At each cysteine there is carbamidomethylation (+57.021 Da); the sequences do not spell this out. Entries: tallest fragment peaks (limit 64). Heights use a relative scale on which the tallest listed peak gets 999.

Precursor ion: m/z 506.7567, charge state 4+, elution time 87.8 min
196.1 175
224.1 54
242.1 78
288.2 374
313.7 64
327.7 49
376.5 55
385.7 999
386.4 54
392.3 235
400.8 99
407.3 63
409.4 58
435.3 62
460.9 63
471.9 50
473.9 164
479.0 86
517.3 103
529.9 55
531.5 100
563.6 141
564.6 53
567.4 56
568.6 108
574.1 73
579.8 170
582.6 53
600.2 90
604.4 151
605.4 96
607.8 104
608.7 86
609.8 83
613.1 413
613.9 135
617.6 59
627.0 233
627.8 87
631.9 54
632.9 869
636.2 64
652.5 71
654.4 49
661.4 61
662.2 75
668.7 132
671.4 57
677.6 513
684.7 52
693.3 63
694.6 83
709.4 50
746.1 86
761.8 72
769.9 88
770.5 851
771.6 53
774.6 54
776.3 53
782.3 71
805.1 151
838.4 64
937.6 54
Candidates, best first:
1) KGYNAHEYYDRLPELR [very strong, 99%]
Modified residues: none; Elemental formula: C91H134N26O27; Calculated monoisotopic mass: 2022.9912 Da; Precursor error: +3.2 ppm; Bonds covered: 8 of 15; From protein: Glycogen phosphorylase, brain form (PYGB, Q3B7M9); Protein positions: 725-740; Organism: Bos taurus; Order taken from the database: G2-Y3, N4-A5, D10-E14, L15-R16
Ion assignments: 288.2 [y2], 400.8 [b7++], 517.3 [b5-NH3], 531.5 [y8++], 563.6 [b9++], 579.8 [b14+++], 613.1 [y9++], 632.9 [y15+++], 671.4 [b6], 677.6 [y10++], 746.1 [y11++], 782.3 [b7-H2O], 838.4 [y13++]

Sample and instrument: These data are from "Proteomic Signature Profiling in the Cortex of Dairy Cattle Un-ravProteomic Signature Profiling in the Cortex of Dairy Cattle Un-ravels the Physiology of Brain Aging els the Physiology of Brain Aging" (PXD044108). Source organism: Bos taurus. Proteolysis was carried out with trypsin. These are CID spectra acquired on LTQ Orbitrap. Expect fragment mass errors of up to 0.5 m/z.